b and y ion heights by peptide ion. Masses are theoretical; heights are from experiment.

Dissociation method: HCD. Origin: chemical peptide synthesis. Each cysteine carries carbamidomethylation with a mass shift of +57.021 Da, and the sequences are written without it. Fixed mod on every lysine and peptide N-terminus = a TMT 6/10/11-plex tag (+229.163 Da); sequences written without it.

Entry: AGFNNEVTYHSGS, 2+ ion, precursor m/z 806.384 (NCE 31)
<peaks>
250.10 ... 7.0 <y3>
301.21 ... 17.0 <b1>
358.23 ... 11.0 <b2>
387.16 ... 100.0 <y4>
505.30 ... 13.0 <b3>
550.23 ... 25.0 <y5>
619.34 ... 16.0 <b4>
651.27 ... 27.0 <y6>
681.84 ... 63.0 <b10++>
725.35 ... 65.0 <b11++>
733.38 ... 26.0 <b5>
753.86 ... 22.0 <b12++>
862.43 ... 88.0 <b6>
961.49 ... 59.0 <b7>
1062.54 ... 78.0 <b8>
1225.61 ... 54.0 <b9>
</peaks>

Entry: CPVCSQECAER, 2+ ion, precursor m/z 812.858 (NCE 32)
<peaks>
175.12 ... 30.0 <y1>
304.16 ... 3.0 <y2>
390.20 ... 86.0 <b1>
487.25 ... 4.0 <b2>
535.23 ... 18.0 <y4>
586.32 ... 13.0 <b3>
618.26 ... 6.0 <y10++>
746.35 ... 14.0 <b4>
792.33 ... 8.0 <y6>
833.38 ... 3.0 <b5>
879.36 ... 9.0 <y7>
1039.39 ... 14.0 <y8>
1090.49 ... 18.0 <b7>
1138.46 ... 3.0 <y9>
1235.51 ... 100.0 <y10>
1250.52 ... 6.0 <b8>
1321.55 ... 6.0 <b9>
1450.60 ... 15.0 <b10>
</peaks>

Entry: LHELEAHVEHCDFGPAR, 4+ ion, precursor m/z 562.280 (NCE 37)
<peaks>
172.11 ... 3.0 <y3++>
175.12 ... 36.0 <y1>
240.66 ... 47.0 <b2++>
246.16 ... 5.0 <y2>
305.18 ... 57.0 <b3++>
343.21 ... 18.0 <y3>
343.25 ... 80.0 <b1>
353.86 ... 1.0 <b7+++>
361.72 ... 19.0 <b4++>
400.23 ... 48.0 <y4>
426.24 ... 23.0 <b5++>
442.20 ... 1.0 <y11+++>
461.76 ... 16.0 <b6++>
475.59 ... 1.0 <b10+++>
480.21 ... 9.0 <y8++>
480.31 ... 90.0 <b2>
530.29 ... 28.0 <b7++>
547.30 ... 100.0 <y5>
567.27 ... 4.0 <b12+++>
579.83 ... 6.0 <b8++>
594.27 ... 3.0 <y10++>
609.36 ... 63.0 <b3>
644.35 ... 11.0 <b9++>
662.33 ... 31.0 <y6>
662.80 ... 5.0 <y11++>
698.31 ... 2.0 <y12++>
712.88 ... 2.0 <b10++>
722.44 ... 16.0 <b4>
762.84 ... 1.0 <y13++>
822.36 ... 40.0 <y7>
851.48 ... 36.0 <b5>
922.52 ... 45.0 <b6>
959.42 ... 24.0 <y8>
1059.58 ... 4.0 <b7>
1088.46 ... 26.0 <y9>
1158.65 ... 1.0 <b8>
1187.53 ... 15.0 <y10>
1287.69 ... 2.0 <b9>
1324.59 ... 2.0 <y11>
</peaks>

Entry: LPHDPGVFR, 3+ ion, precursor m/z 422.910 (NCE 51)
<peaks>
175.12 ... 18.0 <y1>
289.19 ... 1.0 <b3++>
322.19 ... 4.0 <y2>
343.25 ... 100.0 <b1>
346.70 ... 1.0 <b4++>
421.26 ... 1.0 <y3>
440.31 ... 8.0 <b2>
478.28 ... 7.0 <y4>
575.33 ... 8.0 <y5>
</peaks>

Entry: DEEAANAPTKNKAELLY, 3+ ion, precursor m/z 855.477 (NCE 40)
<peaks>
182.08 ... 8.0 <y1>
295.17 ... 5.0 <y2>
345.20 ... 100.0 <b1>
474.24 ... 55.0 <b2>
603.28 ... 87.0 <b3>
674.32 ... 83.0 <b4>
743.40 ... 6.0 <b10++>
745.36 ... 63.0 <b5>
800.42 ... 10.0 <b11++>
818.00 ... 20.0 <y10++>
853.52 ... 7.0 <y11++>
859.40 ... 77.0 <b6>
910.54 ... 5.0 <y12++>
930.44 ... 43.0 <b7>
965.59 ... 6.0 <y6>
979.05 ... 4.0 <b12++>
1079.63 ... 5.0 <y7>
1128.54 ... 5.0 <b9>
</peaks>

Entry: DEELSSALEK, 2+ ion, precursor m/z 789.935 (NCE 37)
<peaks>
345.20 ... 28.0 <b1>
376.28 ... 100.0 <y1>
474.24 ... 26.0 <b2>
505.32 ... 24.0 <y2>
603.28 ... 51.0 <b3>
618.40 ... 18.0 <y3>
689.44 ... 16.0 <y4>
716.37 ... 28.0 <b4>
776.47 ... 17.0 <y5>
803.40 ... 23.0 <b5>
863.50 ... 20.0 <y6>
890.43 ... 19.0 <b6>
961.47 ... 35.0 <b7>
976.59 ... 13.0 <y7>
1074.55 ... 19.0 <b8>
1105.63 ... 8.0 <y8>
1203.59 ... 21.0 <b9>
1234.67 ... 7.0 <y9>
</peaks>

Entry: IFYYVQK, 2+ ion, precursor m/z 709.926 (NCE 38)
<peaks>
343.25 ... 100.0 <b1>
376.28 ... 72.0 <y1>
490.32 ... 59.0 <b2>
504.33 ... 54.0 <y2>
603.40 ... 46.0 <y3>
653.39 ... 51.0 <b3>
766.47 ... 41.0 <y4>
816.45 ... 44.0 <b4>
915.52 ... 24.0 <b5>
929.53 ... 24.0 <y5>
1043.58 ... 9.0 <b6>
1076.60 ... 45.0 <y6>
</peaks>

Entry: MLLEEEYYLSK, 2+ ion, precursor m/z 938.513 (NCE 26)
<peaks>
361.21 ... 90.0 <b1>
376.28 ... 69.0 <y1>
463.31 ... 100.0 <y2>
474.29 ... 91.0 <b2>
576.39 ... 63.0 <y3>
587.38 ... 100.0 <b3>
716.42 ... 78.0 <b4>
739.46 ... 75.0 <y4>
845.46 ... 62.0 <b5>
902.52 ... 73.0 <y5>
974.51 ... 85.0 <b6>
1031.56 ... 60.0 <y6>
1137.57 ... 66.0 <b7>
1160.60 ... 70.0 <y7>
1289.65 ... 85.0 <y8>
1300.63 ... 51.0 <b8>
1402.73 ... 71.0 <y9>
1413.72 ... 58.0 <b9>
1500.75 ... 29.0 <b10>
1515.81 ... 61.0 <y10>
</peaks>